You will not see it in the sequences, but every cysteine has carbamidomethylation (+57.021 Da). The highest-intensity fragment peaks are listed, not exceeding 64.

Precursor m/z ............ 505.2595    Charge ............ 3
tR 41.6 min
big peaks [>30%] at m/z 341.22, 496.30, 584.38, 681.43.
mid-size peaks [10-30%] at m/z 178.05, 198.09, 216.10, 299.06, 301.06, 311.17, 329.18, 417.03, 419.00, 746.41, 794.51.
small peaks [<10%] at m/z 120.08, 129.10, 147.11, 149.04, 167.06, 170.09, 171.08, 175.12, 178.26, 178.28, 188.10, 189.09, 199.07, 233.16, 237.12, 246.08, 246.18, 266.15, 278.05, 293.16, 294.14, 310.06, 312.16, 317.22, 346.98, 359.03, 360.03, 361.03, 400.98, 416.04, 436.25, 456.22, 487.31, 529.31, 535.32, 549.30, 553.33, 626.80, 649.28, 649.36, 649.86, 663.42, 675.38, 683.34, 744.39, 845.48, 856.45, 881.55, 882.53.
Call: DTSLNGFHIPKER (confidence 85%)
Elemental formula: C66H104N20O21
Calculated mass: 1512.7685 Da
Precursor mass error: -7.8 ppm
Intensity explained: 6%
Backbone bonds with an ion: 4 of 12
Organism: Mus musculus
Precursor neutral mass: 1512.757 Da
Explained peaks: [(120.08, "imm F"), (529.31, "y4"), (649.86, "y11^2 iso1"), (175.12, "y1"), (199.07, "b2-18"), (649.36, "y11^2"), (549.30, "y9^2"), (189.09, "a2")]
Further peaks fit a co-eluting peptide: QSLPPGLAVK (2+, m/z 505.30): y1 147.11, b2 216.10, y2 246.18, y3 317.22, b3 329.18, y6 584.38, y7 681.43, y8 794.51, y9 881.55

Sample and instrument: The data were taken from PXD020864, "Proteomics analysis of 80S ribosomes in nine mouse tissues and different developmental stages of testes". In terms of species, the sample is from Mus musculus. Sample details: material: liver; time: adult; extract: 80S ribosome (monosome) proteins. The digesting enzyme was trypsin. Which instrument and fragmentation? Orbitrap Fusion Lumos and HCD.